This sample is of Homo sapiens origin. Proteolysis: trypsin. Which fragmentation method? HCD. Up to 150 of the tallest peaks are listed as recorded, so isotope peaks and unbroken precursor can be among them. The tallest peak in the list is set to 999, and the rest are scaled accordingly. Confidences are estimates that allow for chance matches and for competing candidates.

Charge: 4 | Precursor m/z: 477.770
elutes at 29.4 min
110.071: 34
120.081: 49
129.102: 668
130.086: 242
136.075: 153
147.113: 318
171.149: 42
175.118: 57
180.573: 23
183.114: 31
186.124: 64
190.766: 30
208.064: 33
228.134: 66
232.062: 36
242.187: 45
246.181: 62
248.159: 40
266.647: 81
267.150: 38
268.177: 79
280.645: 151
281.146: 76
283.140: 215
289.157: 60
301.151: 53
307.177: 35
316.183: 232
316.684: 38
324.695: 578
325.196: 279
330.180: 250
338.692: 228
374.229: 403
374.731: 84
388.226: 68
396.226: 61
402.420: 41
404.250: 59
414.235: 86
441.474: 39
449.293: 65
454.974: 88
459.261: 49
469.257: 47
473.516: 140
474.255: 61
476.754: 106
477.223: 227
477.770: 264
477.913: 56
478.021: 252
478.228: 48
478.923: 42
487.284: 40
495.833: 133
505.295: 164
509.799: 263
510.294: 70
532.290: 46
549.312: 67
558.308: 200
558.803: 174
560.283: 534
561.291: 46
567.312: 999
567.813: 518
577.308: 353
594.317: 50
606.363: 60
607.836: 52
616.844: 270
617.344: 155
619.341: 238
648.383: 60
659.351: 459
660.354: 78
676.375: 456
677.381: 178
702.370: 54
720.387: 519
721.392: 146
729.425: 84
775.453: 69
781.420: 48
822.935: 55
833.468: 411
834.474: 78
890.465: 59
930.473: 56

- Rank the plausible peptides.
  KRYEVVN(deam)GKLTNTGTVK
Match probability: 99%
Competing matches: none

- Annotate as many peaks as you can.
  129.102: y1-18 | 130.086: y1-17 | 136.075: immonium Y | 147.113: y1 | 186.124: internal GK | 242.187: internal KL | 246.181: y2 | 268.177: b2-17 | 280.645: b4-17^2 | 281.146: b4-17^2 13C | 289.157: b4^2 | 301.151: internal N(deam)GK | 330.180: b5-17^2 | 338.692: b5^2 | 388.226: b6^2 | 404.250: y4 | 414.235: internal N(deam)GKL | 473.516: precursor-17^4 | 474.255: b8^2 | 477.770: precursor^4 | 478.021: precursor^4 13C | 487.284: y5-18 | 505.295: y5 | 509.799: y10^2 | 549.312: a4 | 558.308: y11-18^2 | 558.803: y11-17^2 | 560.283: b4-17 | 561.291: b4-17 13C | 567.312: y11^2 | 567.813: y11^2 13C | 577.308: b4 | 607.836: y12-18^2 | 616.844: y12^2 | 617.344: y12^2 13C | 619.341: y6 | 648.383: a5 | 659.351: b5-17 | 660.354: b5-17 13C | 676.375: b5 | 677.381: b5 13C | 702.370: y7-18 | 720.387: y7 | 721.392: y7 13C | 775.453: b6 | 781.420: b14^2 | 822.935: b15-18^2 | 833.468: y8 | 834.474: y8 13C | 890.465: b7 | 930.473: b8-17

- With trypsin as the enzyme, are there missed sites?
  3, after K1, R2 and K9.